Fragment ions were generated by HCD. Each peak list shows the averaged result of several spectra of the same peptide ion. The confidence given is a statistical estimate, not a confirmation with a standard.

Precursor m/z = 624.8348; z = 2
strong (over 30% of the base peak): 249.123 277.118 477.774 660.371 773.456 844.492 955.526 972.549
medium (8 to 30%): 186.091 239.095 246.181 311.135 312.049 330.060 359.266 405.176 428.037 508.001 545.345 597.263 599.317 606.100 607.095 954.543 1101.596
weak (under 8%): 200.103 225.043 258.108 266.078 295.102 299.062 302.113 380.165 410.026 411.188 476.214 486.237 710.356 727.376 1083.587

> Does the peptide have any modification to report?
Modifications to report: none.

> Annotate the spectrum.
y2 246.181
y3 359.266
y4 545.345
y5 660.371
y6 773.456
y7 844.492
y8 972.549
y9 1101.596
b2 277.118
b3 405.176
b4 476.214
y8-H2O 954.543
y8-NH3 955.526
y8-H2O(2+) 477.774
y9-H2O 1083.587
a2 249.123
QA internal 200.103
EQ internal 258.108
DW internal 302.113
ALDW internal 486.237

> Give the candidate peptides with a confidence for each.
FEQALDWLVK 99%